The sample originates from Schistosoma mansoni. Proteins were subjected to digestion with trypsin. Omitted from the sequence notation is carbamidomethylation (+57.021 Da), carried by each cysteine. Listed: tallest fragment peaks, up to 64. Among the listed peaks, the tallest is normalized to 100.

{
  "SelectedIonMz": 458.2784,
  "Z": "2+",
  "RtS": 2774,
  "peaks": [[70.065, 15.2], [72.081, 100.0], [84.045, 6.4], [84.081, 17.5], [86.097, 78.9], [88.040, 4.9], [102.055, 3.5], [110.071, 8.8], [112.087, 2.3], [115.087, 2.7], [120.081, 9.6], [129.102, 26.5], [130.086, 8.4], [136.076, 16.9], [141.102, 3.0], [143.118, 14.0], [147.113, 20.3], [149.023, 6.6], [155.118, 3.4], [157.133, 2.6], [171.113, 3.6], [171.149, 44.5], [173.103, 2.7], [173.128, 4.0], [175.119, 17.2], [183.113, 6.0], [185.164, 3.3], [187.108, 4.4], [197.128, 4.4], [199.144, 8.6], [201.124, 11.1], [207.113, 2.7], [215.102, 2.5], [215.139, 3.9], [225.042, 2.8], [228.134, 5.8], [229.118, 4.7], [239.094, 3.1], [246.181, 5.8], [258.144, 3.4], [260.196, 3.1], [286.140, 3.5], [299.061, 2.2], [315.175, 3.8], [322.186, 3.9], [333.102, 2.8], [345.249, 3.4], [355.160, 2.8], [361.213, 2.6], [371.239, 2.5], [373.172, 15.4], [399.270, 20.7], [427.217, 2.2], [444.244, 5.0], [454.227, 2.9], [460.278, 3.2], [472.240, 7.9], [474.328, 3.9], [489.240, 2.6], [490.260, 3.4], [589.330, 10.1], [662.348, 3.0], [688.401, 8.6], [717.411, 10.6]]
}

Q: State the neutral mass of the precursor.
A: 914.542 Da. Working: subtract the proton mass 1.00728 from the m/z, then multiply by 2.

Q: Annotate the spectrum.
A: Imm-V = 72.081; Imm-K-NH3 = 84.081; Imm-L/I = 86.097; Imm-D = 88.040; y1-H2O = 129.102; y1-NH3 = 130.086; GI-CO internal = 143.118; y1 = 147.113; GI internal = 171.113; a2 = 171.149; VS internal = 187.108; b2 = 199.144; ID-CO internal = 201.124; DV internal = 215.102; ID internal = 229.118; y2 = 246.181; SGI internal = 258.144; GID internal = 286.140; y3 = 345.249; SGID internal = 373.172; y4 = 460.278; y7 = 717.411

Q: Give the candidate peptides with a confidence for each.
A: VVSGIDVVK
Estimated confidence: 99%
Competing matches: n/a

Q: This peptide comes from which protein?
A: Peptidyl-prolyl cis-trans isomerase (Q26565), residues 129 to 137.